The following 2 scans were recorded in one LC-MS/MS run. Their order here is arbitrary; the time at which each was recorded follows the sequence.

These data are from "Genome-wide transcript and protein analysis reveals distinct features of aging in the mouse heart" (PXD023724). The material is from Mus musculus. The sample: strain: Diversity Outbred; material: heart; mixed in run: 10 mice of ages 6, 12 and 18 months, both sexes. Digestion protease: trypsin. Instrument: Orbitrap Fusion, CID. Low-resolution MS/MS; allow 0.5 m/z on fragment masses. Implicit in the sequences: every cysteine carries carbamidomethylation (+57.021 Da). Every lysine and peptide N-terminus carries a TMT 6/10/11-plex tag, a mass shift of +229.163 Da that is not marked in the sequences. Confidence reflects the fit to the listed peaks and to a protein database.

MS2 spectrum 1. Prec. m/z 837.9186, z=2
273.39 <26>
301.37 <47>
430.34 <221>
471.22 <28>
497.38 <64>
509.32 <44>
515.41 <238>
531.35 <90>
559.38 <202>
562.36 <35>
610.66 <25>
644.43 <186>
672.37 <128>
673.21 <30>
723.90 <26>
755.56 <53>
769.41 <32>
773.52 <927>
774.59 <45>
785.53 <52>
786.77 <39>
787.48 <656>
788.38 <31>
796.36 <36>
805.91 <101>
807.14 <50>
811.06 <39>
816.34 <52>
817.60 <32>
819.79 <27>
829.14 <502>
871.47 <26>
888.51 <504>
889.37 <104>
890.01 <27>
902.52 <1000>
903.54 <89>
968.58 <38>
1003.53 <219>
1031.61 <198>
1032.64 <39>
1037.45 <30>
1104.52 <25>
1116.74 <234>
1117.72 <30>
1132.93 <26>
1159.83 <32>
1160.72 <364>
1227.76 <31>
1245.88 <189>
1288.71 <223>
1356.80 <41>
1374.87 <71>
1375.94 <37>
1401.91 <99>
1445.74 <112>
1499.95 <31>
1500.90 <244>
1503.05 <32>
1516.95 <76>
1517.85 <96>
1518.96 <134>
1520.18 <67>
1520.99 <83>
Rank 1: AEELDDEEQLVR - almost certain
Fragment ions:
273.39 <26> a1+
301.37 <47> b1+
430.34 <221> b2+
471.22 <28> ?
497.38 <64> y4-H2O+
509.32 <44> ?
515.41 <238> y4+
531.35 <90> a3+
559.38 <202> b3+
562.36 <35> ?
610.66 <25> ?
644.43 <186> y5+
672.37 <128> b4+
673.21 <30> b4+ M+1
723.90 <26> ?
755.56 <53> y6-H2O+
769.41 <32> b5-H2O+
773.52 <927> y6+
774.59 <45> y6+ M+1
785.53 <52> ?
786.77 <39> ?
787.48 <656> b5+
788.38 <31> b5+ M+1
796.36 <36> ?
805.91 <101> ?
807.14 <50> ?
811.06 <39> ?
816.34 <52> ?
817.60 <32> ?
819.79 <27> ?
829.14 <502> parent-H2O++
871.47 <26> y7-NH3+
888.51 <504> y7+
889.37 <104> y7+ M+1
890.01 <27> ?
902.52 <1000> b6+
903.54 <89> b6+ M+1
968.58 <38> ?
1003.53 <219> y8+
1031.61 <198> b7+
1032.64 <39> b7+ M+1
1037.45 <30> ?
1104.52 <25> ?
1116.74 <234> y9+
1117.72 <30> y9+ M+1
1132.93 <26> ?
1159.83 <32> ?
1160.72 <364> b8+
1227.76 <31> y10-H2O+
1245.88 <189> y10+
1288.71 <223> b9+
1356.80 <41> y11-H2O+
1374.87 <71> y11+
1375.94 <37> y11+ M+1
1401.91 <99> b10+
1445.74 <112> ?
1499.95 <31> ?
1500.90 <244> b11+
1503.05 <32> ?
1516.95 <76> ?
1517.85 <96> ?
1518.96 <134> ?
1520.18 <67> ?
1520.99 <83> ?
RT (min): 59.8

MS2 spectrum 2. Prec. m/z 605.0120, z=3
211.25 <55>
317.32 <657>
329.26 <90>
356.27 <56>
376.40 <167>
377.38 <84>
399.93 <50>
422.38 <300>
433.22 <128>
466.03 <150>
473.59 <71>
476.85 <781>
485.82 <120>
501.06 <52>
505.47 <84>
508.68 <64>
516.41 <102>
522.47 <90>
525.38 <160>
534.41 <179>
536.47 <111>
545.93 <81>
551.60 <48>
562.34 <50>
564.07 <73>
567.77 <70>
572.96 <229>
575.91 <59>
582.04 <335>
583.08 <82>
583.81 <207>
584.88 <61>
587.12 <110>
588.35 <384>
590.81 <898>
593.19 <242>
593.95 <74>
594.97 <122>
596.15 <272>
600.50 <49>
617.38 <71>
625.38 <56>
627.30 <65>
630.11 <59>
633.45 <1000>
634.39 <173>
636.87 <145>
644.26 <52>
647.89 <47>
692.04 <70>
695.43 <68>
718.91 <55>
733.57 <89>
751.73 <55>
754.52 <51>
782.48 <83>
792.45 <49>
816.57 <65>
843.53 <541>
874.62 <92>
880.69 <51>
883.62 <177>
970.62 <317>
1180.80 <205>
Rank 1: PGEVVATSPLPCK - almost certain
Fragment ions:
211.25 <55> ?
317.32 <657> y3++
329.26 <90> ?
356.27 <56> ?
376.40 <167> y1+
377.38 <84> ?
399.93 <50> ?
422.38 <300> y5++
433.22 <128> ?
466.03 <150> y6++
473.59 <71> ?
476.85 <781> b8-H2O++
485.82 <120> b8++
501.06 <52> ?
505.47 <84> ?
508.68 <64> ?
516.41 <102> y7++
522.47 <90> ?
525.38 <160> b9-H2O++
534.41 <179> b9++
536.47 <111> y2+
545.93 <81> ?
551.60 <48> ?
562.34 <50> ?
564.07 <73> ?
567.77 <70> ?
572.96 <229> ?
575.91 <59> ?
582.04 <335> b10-H2O++
583.08 <82> ?
583.81 <207> ?
584.88 <61> ?
587.12 <110> ?
588.35 <384> ?
590.81 <898> b10++
593.19 <242> ?
593.95 <74> ?
594.97 <122> ?
596.15 <272> ?
600.50 <49> ?
617.38 <71> ?
625.38 <56> ?
627.30 <65> ?
630.11 <59> ?
633.45 <1000> y3+
634.39 <173> y3+ M+1
636.87 <145> ?
644.26 <52> ?
647.89 <47> ?
692.04 <70> ?
695.43 <68> ?
718.91 <55> ?
733.57 <89> ?
751.73 <55> ?
754.52 <51> ?
782.48 <83> b6+
792.45 <49> ?
816.57 <65> ?
843.53 <541> y5+
874.62 <92> ?
880.69 <51> ?
883.62 <177> b7+
970.62 <317> b8+
1180.80 <205> b10+
RT (min): 82.0